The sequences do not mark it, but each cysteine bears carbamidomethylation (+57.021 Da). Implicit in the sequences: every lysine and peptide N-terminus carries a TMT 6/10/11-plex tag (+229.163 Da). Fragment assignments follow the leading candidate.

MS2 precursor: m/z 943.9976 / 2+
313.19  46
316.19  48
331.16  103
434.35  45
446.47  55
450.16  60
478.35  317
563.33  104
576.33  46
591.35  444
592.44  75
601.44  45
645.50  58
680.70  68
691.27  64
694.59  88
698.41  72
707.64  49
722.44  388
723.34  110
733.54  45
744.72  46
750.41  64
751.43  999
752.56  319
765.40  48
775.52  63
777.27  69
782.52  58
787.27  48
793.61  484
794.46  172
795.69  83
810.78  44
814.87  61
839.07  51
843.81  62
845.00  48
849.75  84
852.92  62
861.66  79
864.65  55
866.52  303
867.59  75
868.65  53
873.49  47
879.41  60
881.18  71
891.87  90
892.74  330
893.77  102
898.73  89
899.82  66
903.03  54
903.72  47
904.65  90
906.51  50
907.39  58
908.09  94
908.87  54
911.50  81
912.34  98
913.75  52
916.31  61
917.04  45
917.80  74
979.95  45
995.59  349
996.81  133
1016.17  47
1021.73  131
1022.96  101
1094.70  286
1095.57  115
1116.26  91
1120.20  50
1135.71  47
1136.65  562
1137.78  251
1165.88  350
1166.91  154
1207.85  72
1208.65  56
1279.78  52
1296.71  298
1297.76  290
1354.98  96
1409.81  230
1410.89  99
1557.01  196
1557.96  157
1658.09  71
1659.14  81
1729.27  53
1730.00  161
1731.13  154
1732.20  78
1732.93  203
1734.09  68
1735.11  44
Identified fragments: 446.47 (y4), 751.43 (y7 +AFS), 866.52 (y8 +D), 995.59 (y9 +E), 1094.70 (y10 +V), 1165.88 (y11 +A), 1296.71 (y12 +M), 1409.81 (y13 +L), 1557.01 (y14 +F), 331.16 (b1 +T), 478.35 (b2 +F), 591.35 (b3 +L), 722.44 (b4 +M), 793.61 (b5 +A), 892.74 (b6 +V), 1021.73 (b7 +E), 1136.65 (b8 +D), 1207.85 (b9 +A), 1354.98 (b10 +F), 316.19 (y3-NH3), 733.54 (y7-H2O), 1279.78 (y12-NH3), 775.52 (b5-H2O), 563.33 (a3), 694.59 (a4), 765.40 (a5), 864.65 (a6), 592.44 (b3 isotope), 723.34 (b4 isotope), 752.56 (y7 isotope), 794.46 (b5 isotope), 867.59 (y8 isotope), 893.77 (b6 isotope), 1095.57 (y10 isotope), 1137.78 (b8 isotope), 1166.91 (y11 isotope), 1208.65 (b9 isotope), 1297.76 (y12 isotope), 1410.89 (y13 isotope), 1557.96 (y14 isotope)
Likeliest peptide: TFLMAVEDAFSITGR [0.99]
Elemental formula: C82[13C]4H136N19[15N]O25S
Monoisotopic mass: 1885.9811 Da
Backbone bonds with an ion: 11 of 14
Protein match: Elongation factor Tu, chloroplastic (PCAL00307_LOCUS3160, A0A7S3ZMN2)
Location: 162-176
Neutral mass: 1885.981 Da
Order not shown by the fragments: I12-R15

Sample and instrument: Sample species: Pelagomonas calceolata. Protease: trypsin. Tandem mass spectra were obtained on LTQ Orbitrap Velos by means of CID fragmentation. Fragments were measured at unit resolution, so match them within 0.5 m/z.